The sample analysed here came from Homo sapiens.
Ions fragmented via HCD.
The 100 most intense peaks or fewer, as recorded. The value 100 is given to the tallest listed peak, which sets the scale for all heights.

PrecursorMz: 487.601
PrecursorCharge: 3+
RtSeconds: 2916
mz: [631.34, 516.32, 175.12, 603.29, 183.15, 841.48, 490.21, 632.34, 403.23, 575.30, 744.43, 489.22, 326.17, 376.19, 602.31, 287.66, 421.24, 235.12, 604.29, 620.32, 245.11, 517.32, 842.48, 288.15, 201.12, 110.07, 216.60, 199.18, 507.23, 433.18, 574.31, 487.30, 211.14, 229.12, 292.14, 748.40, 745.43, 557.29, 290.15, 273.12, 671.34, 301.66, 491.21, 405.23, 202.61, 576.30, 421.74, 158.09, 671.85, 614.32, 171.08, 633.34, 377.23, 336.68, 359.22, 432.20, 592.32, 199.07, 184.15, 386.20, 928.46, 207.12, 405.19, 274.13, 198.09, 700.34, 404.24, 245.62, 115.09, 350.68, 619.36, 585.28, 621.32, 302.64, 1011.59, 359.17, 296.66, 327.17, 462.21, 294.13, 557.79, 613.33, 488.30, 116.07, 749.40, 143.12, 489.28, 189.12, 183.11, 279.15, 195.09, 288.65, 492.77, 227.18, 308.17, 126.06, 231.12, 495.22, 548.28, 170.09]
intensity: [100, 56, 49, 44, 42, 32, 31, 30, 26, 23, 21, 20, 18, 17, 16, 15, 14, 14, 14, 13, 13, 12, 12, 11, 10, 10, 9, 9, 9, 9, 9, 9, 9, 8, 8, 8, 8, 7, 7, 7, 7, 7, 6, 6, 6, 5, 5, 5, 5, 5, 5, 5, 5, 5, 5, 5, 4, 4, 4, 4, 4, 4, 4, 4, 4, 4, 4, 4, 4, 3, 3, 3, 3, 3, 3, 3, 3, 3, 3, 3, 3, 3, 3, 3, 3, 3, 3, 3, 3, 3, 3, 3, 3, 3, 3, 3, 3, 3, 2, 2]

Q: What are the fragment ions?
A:
175.12,y1 +R
290.15,y2 +D
403.23,y3 +L
516.32,y4 +L
631.34,y5 +D
744.43,y6 +I
841.48,y7 +P
421.24,y7(2+)
1011.59,y9 +GI
507.23,b5
620.32,b6 +I
158.09,y1-NH3
273.12,y2-NH3
386.20,y3-NH3
613.33,y5-H2O
614.32,y5-NH3
198.09,b2-H2O
199.07,b2-NH3
432.20,b4-H2O
433.18,b4-NH3
216.60,b4-H2O(2+)
489.22,b5-H2O
490.21,b5-NH3
245.11,b5-H2O(2+)
602.31,b6-H2O
603.29,b6-NH3
301.66,b6-H2O(2+)
700.34,b7-NH3
350.68,b7-NH3(2+)
928.46,b9-NH3
592.32,a6
183.15,int IP-CO
195.09,int HG
199.18,int LL-CO
201.12,int ID-CO
207.12,int PH-CO
211.14,int IP
227.18,int LL
229.12,int ID
235.12,int PH
292.14,int PHG
308.17,int HGI
326.17,int PID
110.07,imm H
184.15,int IP-CO isotope
245.62,b5-H2O(2+) isotope
327.17,int PID isotope
421.74,y7(2+) isotope
491.21,b5-NH3 isotope
517.32,y4 isotope
604.29,b6-NH3 isotope
621.32,b6 isotope
632.34,y5 isotope
633.34,y5 2nd isotope
745.43,y6 isotope
842.48,y7 isotope

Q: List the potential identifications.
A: QSPHGIPIDLLDR
How sure: 0.99
Competing matches: nothing close

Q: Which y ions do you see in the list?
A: y1, y2, y3, y4, y5, y6, y7 and y9.

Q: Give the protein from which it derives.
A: RuvB-like 2 (RUVBL2, Q9Y230), residues 341 to 353.